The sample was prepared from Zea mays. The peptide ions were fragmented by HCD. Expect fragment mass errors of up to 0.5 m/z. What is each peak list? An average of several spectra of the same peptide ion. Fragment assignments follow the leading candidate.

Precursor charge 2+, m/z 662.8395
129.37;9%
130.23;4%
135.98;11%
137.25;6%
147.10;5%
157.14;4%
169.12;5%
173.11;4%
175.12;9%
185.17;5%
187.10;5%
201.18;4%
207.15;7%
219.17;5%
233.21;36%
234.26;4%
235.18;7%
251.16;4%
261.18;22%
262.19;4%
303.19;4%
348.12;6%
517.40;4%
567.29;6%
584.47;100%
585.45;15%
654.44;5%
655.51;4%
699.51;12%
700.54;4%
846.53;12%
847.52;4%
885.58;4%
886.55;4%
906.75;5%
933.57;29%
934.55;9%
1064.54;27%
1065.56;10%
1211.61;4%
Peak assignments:
175.12: y1
303.19: y2
584.47: y5
699.51: y6
846.53: y7
933.57: y8
1064.54: y9
1211.61: y10
261.18: b2
157.14: y1-H2O
567.29: y5-NH3
233.21: a2
585.45: y5 M+1
700.54: y6 M+1
847.52: y7 M+1
934.55: y8 M+1
1065.56: y9 M+1
Candidate sequences:
1. LFMSFDPAIQR (99%)
Cleavages seen: 8 of 10; Order not shown by the fragments: P7-I9